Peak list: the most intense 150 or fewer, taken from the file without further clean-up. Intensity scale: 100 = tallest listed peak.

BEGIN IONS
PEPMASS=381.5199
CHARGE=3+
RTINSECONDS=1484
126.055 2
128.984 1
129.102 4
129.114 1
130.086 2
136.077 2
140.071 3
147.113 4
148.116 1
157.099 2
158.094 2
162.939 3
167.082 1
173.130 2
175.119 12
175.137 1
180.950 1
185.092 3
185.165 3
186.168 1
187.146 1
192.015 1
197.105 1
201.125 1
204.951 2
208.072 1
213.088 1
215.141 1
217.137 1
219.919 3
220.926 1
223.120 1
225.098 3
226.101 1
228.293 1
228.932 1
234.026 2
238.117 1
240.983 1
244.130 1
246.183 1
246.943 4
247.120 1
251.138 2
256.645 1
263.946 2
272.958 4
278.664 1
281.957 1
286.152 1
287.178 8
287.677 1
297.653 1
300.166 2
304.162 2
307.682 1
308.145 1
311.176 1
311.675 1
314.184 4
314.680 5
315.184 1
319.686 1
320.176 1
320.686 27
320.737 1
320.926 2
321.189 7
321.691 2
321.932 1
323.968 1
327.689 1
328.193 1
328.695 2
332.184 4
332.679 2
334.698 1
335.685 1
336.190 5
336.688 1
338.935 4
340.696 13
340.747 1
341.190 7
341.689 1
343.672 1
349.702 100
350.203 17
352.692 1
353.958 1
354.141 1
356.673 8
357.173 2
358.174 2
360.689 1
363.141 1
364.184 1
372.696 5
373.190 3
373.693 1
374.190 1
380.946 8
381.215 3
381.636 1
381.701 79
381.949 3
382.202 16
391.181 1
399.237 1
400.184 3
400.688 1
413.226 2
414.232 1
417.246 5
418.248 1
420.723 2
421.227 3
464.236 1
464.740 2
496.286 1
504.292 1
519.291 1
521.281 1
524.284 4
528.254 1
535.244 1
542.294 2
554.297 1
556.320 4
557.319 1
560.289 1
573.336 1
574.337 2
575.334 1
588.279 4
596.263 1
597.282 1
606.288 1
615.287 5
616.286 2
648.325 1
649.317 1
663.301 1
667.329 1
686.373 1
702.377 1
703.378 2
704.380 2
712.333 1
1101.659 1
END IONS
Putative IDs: {"ETLSPSDHTR": "fairly confident, 90%"}
Elemental formula: C46H75N15O19
Calculated monoisotopic mass: 1141.5364 Da
Error: +1.3 ppm
Intensity explained: 8%
Bonds covered: 6 of 9
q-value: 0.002
Measured neutral mass: 1141.538 Da
Residues the ladder does not order: E1-L3, H8-T9
What each peak is:
* 175.119 = y1
* 413.226 = y3
* 528.254 = y4
* 308.145 = y5 2+
* 712.333 = y6
* 356.673 = y6 2+
* 400.184 = y7 2+
* 615.287 = b6
* 158.094 = y1-NH3
* 391.181 = y7-H2O 2+
* 213.088 = b2-H2O
* 597.282 = b6-H2O
* 129.114 = imm. R
* 357.173 = y6 2+ M+1
* 400.688 = y7 2+ M+1
* 414.232 = y3 M+1
* 616.286 = b6 M+1

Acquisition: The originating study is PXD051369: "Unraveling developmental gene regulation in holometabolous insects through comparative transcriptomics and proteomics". The sample material stems from Bombyx mori. Recorded for this sample: material: whole animal; time: pupa, day 3 post-pupation; stage: pupa. Protein digestion was performed with trypsin. MS2 spectra: HCD, acquired on Orbitrap Exploris 480.